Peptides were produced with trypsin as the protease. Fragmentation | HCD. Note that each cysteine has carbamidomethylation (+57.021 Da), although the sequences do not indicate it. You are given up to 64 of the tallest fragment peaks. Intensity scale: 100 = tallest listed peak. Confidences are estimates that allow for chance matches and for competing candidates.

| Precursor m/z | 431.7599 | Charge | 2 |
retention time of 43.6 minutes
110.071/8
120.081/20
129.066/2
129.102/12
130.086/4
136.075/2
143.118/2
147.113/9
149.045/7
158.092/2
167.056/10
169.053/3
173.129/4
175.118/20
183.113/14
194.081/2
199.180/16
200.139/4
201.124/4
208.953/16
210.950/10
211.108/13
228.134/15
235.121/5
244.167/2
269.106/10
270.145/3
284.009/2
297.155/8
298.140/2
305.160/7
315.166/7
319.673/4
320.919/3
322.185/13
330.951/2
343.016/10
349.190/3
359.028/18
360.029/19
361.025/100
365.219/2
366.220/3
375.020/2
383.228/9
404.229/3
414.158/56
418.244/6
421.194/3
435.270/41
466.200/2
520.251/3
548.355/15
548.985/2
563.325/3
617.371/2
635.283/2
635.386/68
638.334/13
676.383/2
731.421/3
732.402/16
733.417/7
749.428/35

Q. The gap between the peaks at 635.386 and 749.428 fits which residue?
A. They sit 114.042 apart, and that matches asparagine (N) (residue mass 114.043).

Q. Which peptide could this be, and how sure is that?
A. LNSLLFR [99%]

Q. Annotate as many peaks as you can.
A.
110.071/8 ?
120.081/20 imm. F
129.066/2 ?
129.102/12 ?
130.086/4 ?
136.075/2 ?
143.118/2 ?
147.113/9 ?
149.045/7 ?
158.092/2 y(1)-NH3
167.056/10 ?
169.053/3 ?
173.129/4 internal-SL-CO
175.118/20 y(1)
183.113/14 internal-SL-H2O
194.081/2 ?
199.180/16 ?
200.139/4 a(2)
201.124/4 internal-SL
208.953/16 ?
210.950/10 ?
211.108/13 b(2)-NH3
228.134/15 b(2)
235.121/5 ?
244.167/2 ?
269.106/10 ?
270.145/3 ?
284.009/2 ?
297.155/8 b(3)-H2O
298.140/2 b(3)-NH3
305.160/7 y(2)-NH3
315.166/7 b(3)
319.673/4 ?
320.919/3 ?
322.185/13 y(2)
330.951/2 ?
343.016/10 ?
349.190/3 ?
359.028/18 ?
360.029/19 ?
361.025/100 ?
365.219/2 ?
366.220/3 ?
375.020/2 ?
383.228/9 ?
404.229/3 ?
414.158/56 ?
418.244/6 y(3)-NH3
421.194/3 ?
435.270/41 y(3)
466.200/2 ?
520.251/3 ?
548.355/15 y(4)
548.985/2 ?
563.325/3 ?
617.371/2 y(5)-H2O
635.283/2 ?
635.386/68 y(5)
638.334/13 ?
676.383/2 ?
731.421/3 y(6)-H2O
732.402/16 y(6)-NH3
733.417/7 ?
749.428/35 y(6)